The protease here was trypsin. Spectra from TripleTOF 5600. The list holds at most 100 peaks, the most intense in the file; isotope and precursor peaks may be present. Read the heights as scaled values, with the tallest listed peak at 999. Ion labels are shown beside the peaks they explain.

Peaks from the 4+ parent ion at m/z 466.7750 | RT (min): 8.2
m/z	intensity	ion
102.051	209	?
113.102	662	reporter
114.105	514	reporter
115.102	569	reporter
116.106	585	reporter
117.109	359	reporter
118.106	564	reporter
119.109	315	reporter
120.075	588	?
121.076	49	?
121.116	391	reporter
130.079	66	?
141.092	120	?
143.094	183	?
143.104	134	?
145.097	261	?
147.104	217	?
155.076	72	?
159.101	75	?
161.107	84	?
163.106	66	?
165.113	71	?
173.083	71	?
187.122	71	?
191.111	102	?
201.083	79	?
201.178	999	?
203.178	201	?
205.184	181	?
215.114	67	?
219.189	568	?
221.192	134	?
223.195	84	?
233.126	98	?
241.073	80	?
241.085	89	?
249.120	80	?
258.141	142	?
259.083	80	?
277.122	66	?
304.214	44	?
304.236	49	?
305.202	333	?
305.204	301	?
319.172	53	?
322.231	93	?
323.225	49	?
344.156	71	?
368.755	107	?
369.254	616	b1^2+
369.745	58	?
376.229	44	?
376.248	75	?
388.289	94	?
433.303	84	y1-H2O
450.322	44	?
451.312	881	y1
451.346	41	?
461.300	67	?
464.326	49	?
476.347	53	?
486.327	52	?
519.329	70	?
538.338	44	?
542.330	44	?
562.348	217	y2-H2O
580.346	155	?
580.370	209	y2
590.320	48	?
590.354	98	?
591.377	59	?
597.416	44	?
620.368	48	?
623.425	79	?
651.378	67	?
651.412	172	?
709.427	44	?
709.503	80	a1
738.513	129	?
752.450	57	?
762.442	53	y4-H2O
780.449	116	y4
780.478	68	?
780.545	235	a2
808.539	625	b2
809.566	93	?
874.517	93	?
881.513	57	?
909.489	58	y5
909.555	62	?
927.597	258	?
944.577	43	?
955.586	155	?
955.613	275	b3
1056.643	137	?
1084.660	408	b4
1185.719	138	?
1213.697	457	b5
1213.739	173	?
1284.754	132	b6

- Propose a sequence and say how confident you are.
  #1 (+304.21)-K(+304.21)AFEEAEK(+304.21) - firm, 99%

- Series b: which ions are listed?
  b1, b2, b3, b4, b5 and b6.